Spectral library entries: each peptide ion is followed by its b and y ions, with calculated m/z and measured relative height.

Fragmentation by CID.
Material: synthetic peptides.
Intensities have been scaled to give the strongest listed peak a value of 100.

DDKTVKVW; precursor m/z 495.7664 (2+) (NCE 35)
205.097 44 y1
231.061 3 b2
304.166 20 y2
316.692 3 y5^2
359.156 8 b3
380.739 40 y6^2
393.721 14 b7^2
432.261 15 y3
438.253 100 y7^2
460.204 11 b4
531.329 18 y4
559.272 13 b5
632.377 42 y5
687.367 12 b6
760.472 4 y6
786.436 49 b7

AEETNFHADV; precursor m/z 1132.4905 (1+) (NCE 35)
441.209 68 y4
545.220 4 b5
588.278 20 y5
692.289 16 b6
702.321 12 y6
803.368 28 y7
829.348 100 b7
900.385 100 b8
932.411 20 y8
1015.412 44 b9

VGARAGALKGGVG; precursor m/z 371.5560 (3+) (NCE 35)
157.097 1 b2
265.668 1 y6^2
417.246 1 y5
455.272 1 b5
478.785 22 y11^2
507.296 100 y12^2
519.314 8 b12^2
530.330 2 y6
583.331 1 b7
696.415 1 b8

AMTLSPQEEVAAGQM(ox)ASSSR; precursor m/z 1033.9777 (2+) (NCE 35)
349.183 5 y3
417.217 2 b4
436.215 7 y4
504.249 6 b5
507.252 7 y5
601.301 1 b6
605.280 1 y12^2
654.288 18 y6
669.801 4 y13^2
729.360 3 b7
733.831 10 y14^2
782.346 78 y7
825.873 25 y16^2
839.368 100 y8
858.403 6 b8
882.415 9 y17^2
910.405 80 y9
932.939 11 y18^2
981.442 96 y10
987.445 9 b9
998.459 7 y19^2
1080.510 31 y11
1086.514 21 b10
1157.551 18 b11
1209.553 19 y12
1228.588 26 b12
1285.609 3 b13
1338.595 13 y13
1413.668 6 b14
1466.654 9 y14
1560.703 5 b15
1563.707 69 y15
1631.740 4 b16
1650.739 23 y16
1718.772 5 b17
1763.823 1 y17
1805.804 1 b18
1892.836 3 b19